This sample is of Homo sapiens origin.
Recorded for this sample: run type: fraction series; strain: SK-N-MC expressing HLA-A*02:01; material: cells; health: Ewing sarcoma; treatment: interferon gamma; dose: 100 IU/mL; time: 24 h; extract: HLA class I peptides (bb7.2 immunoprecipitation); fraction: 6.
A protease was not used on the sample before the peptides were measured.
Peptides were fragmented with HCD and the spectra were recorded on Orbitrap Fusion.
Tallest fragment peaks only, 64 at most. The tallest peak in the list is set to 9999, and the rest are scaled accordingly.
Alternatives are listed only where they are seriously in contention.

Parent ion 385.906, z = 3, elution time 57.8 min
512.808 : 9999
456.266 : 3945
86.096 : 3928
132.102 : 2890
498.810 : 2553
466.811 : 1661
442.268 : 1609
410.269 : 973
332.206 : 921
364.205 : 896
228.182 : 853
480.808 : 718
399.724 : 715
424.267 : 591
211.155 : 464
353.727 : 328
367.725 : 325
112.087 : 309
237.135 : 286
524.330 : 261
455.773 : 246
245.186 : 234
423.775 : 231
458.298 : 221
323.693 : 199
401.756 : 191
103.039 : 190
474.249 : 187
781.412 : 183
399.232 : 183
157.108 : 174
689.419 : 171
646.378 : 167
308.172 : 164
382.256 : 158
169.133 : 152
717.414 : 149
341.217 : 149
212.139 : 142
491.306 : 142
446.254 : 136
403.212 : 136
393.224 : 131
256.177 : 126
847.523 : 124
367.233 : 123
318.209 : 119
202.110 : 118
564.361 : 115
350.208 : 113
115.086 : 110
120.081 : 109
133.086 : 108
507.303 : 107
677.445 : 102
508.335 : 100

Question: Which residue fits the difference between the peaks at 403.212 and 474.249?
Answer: The distance between the peaks is 71.037, which fits the residue mass of alanine (A), 71.037.

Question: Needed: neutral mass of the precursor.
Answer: 1154.696 Da [(m/z − 1.00728) × 3].

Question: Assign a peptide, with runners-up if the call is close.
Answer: RVM[+15.9949]APRALLL
How sure: firm, 99%

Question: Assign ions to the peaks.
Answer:
y1 +L: 132.102
y2 +L: 245.186
b2 +RV: 256.177
b3 +M[+15.9949]: 403.212
b3^2+: 202.110
b4 +A: 474.249
b6^2+ +PR: 364.205
b7^2+ +A: 399.724
b8^2+ +L: 456.266
b9^2+ +L: 512.808
b2-NH3^2+: 120.081
b5-CH4SO: 507.303
b7-NH3: 781.412
b8-CH4SO: 847.523
a2: 228.182
a4: 446.254
imm. L/I: 86.096
imm. R-NH3: 112.087

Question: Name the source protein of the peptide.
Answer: HLA class I histocompatibility antigen, C alpha chain (HLA-C, P10321), residues 2 to 11.